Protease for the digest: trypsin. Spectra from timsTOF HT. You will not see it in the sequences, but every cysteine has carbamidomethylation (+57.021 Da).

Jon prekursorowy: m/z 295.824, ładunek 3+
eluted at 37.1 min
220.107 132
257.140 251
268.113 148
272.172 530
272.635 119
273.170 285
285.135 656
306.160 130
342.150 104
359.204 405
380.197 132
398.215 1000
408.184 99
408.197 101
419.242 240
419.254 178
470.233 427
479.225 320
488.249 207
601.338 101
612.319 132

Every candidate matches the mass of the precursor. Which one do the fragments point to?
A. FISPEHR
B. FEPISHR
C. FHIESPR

Candidate C, FHIESPR.

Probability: 0.95
Fragment ions: b3 at 398.215, b2 at 285.135, y2 at 272.172, y4-H2O at 470.233, y3 at 359.204, a2 at 257.140, y4 at 488.249, y5 at 601.338